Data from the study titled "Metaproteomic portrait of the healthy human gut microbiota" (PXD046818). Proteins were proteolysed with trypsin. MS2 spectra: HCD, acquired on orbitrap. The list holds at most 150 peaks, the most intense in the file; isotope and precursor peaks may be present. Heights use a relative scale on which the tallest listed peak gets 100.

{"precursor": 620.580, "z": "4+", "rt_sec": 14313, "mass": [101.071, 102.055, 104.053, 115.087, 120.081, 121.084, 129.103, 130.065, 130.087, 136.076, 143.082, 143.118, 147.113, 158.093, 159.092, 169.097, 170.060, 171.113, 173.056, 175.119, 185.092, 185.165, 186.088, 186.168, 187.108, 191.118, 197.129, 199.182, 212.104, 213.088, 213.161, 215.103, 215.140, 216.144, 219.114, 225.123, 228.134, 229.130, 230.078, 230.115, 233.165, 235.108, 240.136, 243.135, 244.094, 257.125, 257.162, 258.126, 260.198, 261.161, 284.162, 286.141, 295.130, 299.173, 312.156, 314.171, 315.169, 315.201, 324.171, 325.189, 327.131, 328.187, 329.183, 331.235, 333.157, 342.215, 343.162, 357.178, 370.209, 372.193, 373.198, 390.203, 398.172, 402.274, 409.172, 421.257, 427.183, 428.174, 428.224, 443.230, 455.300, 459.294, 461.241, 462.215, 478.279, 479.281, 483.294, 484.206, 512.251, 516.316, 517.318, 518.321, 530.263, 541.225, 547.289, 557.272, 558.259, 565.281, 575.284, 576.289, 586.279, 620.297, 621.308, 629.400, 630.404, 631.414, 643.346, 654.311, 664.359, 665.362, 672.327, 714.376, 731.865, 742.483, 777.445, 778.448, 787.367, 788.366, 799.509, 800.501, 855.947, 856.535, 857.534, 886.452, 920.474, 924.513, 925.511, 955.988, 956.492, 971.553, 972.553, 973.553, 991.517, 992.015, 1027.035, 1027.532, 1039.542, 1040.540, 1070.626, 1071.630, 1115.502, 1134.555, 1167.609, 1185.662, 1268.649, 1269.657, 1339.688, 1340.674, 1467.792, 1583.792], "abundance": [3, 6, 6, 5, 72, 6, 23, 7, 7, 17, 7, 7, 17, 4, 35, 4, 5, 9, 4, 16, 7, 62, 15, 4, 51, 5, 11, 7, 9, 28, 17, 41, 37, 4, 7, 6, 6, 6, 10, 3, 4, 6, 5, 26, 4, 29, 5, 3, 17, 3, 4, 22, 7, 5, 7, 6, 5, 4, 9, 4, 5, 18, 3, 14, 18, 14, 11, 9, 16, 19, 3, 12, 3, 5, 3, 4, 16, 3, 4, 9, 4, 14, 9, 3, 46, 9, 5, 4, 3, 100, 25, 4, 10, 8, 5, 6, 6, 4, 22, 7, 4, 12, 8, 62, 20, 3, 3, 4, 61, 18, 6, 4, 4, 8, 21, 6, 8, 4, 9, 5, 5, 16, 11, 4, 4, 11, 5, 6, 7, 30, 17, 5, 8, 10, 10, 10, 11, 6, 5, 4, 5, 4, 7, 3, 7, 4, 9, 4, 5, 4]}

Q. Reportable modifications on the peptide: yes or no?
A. No, there is none to report.

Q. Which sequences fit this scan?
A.
1. LVDVAAAEKDKATQDFLWGFVR 0.99

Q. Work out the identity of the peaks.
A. 101.071 [Q immonium], 102.055 [E immonium], 120.081 [F immonium], 121.084 [F immonium iso1], 158.093 [y1-NH3], 159.092 [W immonium], 175.119 [y1], 185.165 [a2], 186.168 [a2 iso1], 213.161 [b2], 257.162 [y2-NH3], 286.141 [int. DVA], 314.171 [int. VDV], 315.169 [int. DKA], 324.171 [y5-NH3 2+], 328.187 [b3], 329.183 [int. AEK], 343.162 [int. AAAE], 357.178 [int. DVAA], 421.257 [y3], 478.279 [y4], 479.281 [y4 iso1], 664.359 [y5], 665.362 [y5 iso1], 777.445 [y6], 778.448 [y6 iso1], 855.947 [y14 2+], 920.474 [y15 2+], 924.513 [y7], 925.511 [y7 iso1], 955.988 [y16 2+], 956.492 [y16 2+ iso1], 991.517 [y17 2+], 992.015 [y17 2+ iso1], 1027.035 [y18 2+], 1027.532 [y18 2+ iso1], 1039.542 [y8], 1040.540 [y8 iso1], 1167.609 [y9], 1268.649 [y10], 1269.657 [y10 iso1], 1339.688 [y11], 1467.792 [y12]

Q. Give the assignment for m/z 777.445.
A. m/z 777.445, ion y6, the last 6 residues (LWGFVR), charge 1+.

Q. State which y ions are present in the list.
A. y1, y3, y4, y5, y6, y7, y8, y9, y10, y11, y12, y14, y15, y16, y17 and y18.